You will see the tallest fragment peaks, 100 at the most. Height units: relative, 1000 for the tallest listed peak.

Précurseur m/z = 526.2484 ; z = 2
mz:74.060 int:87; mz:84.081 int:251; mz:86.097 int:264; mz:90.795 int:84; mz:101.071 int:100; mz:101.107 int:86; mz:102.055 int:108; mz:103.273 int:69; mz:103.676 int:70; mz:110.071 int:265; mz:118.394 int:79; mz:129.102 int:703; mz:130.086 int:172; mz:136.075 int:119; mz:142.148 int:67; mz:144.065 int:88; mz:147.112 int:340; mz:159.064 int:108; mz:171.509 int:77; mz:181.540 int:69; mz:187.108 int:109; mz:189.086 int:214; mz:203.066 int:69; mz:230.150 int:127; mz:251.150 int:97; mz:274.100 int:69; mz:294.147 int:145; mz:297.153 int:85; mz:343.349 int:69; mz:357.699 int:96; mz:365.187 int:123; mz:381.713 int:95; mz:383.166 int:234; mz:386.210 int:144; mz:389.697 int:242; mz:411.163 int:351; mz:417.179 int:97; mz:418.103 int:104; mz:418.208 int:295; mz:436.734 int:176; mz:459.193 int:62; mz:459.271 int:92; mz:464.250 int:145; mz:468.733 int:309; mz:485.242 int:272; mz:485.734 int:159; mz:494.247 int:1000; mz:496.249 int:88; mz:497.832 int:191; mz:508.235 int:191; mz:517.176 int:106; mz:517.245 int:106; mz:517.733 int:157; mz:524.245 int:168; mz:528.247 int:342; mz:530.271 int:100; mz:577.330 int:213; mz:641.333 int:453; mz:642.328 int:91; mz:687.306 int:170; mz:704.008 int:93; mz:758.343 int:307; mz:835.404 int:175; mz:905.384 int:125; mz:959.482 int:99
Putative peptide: DTGHIYAM(ox)K
Confidence: confident
Precursor mass error: +1.7 ppm
Bonds covered: 8 of 8
Fragment annotation:
- 494.247: parent-CH4SO²⁺
- 129.102: y1-H2O
- 641.333: y5
- 411.163: b4
- 528.247: y4
- 147.112: y1
- 468.733: y8²⁺
- 758.343: b7
- 418.208: y7²⁺
- 110.071: immonium H
- 86.097: immonium L/I
- 84.081: immonium K-NH3
- 389.697: y6²⁺
- 383.166: a4
- 189.086: a2
- 577.330: y5-CH4SO
- 436.734: y8-CH4SO²⁺
- 835.404: y7
- 130.086: y1-NH3
- 687.306: b6
- 524.245: b5
- 517.733: parent-NH3²⁺
- 294.147: y2
- 464.250: y4-CH4SO
- 386.210: y7-CH4SO²⁺
- 230.150: y2-CH4SO
- 905.384: b8
- 365.187: y3
- 136.075: immonium Y
- 517.245: parent-H2O²⁺
- 251.150: int. HI
- 357.699: y6-CH4SO²⁺
- 496.249: a5
- 74.060: immonium T
- 101.107: immonium K
- 274.100: b3

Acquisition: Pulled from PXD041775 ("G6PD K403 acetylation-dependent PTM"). Derived from Homo sapiens. Conditions of this sample: strain: HEK293T; material: immunoprecipitated Flag-tagged G6PD (gel band); extract: anti-Flag immunoprecipitation, in-gel tryptic digest. Digestion of the proteins employed trypsin. How were the spectra acquired? On Q Exactive, using HCD.